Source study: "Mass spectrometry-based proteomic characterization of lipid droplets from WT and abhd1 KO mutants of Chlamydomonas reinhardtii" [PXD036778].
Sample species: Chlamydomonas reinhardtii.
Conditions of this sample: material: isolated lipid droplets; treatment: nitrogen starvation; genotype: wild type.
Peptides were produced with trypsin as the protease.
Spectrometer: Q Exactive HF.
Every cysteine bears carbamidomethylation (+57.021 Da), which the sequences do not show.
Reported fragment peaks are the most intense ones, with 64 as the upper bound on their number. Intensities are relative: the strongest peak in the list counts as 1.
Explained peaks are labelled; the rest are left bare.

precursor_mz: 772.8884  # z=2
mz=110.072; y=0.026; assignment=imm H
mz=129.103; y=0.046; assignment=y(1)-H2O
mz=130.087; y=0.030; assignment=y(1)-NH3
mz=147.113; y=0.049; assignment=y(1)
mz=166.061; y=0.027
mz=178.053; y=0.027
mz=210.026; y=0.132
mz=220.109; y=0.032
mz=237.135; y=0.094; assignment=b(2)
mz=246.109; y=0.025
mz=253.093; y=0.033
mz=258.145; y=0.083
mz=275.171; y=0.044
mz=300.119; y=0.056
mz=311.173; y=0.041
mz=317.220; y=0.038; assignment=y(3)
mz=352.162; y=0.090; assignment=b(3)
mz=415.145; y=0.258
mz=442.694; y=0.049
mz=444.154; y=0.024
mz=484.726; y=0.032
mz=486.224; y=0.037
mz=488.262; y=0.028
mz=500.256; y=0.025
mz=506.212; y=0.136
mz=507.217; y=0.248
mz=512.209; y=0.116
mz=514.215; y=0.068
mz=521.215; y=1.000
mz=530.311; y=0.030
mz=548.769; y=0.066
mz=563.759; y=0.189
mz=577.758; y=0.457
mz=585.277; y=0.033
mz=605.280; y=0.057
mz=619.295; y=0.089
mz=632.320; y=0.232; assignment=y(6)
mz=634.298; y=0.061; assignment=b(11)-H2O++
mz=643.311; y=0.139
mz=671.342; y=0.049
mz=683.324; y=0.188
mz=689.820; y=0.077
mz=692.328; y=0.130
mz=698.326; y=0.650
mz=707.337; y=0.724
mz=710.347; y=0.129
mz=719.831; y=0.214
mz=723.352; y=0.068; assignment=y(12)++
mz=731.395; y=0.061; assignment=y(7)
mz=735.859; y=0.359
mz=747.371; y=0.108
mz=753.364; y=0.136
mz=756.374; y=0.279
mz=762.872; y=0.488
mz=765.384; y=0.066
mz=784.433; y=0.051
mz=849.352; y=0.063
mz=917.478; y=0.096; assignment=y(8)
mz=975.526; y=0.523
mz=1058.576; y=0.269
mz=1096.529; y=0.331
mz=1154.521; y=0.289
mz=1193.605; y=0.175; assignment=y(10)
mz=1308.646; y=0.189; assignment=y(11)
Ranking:
#1 VHDYLWVAEDGLK (very likely)
Formula: C72H105N17O21
Monoisotopic mass: 1543.7671 Da
Error: -3.1 ppm
Matched intensity: 13%
Cleavages seen: 8 of 12
Protein: Terpene cyclase/mutase family member (CHLRE_01g011100v5, A0A2K3E5J2)
Order not fixed by the main ion series: Y4-L5, A8-D10, G11-L12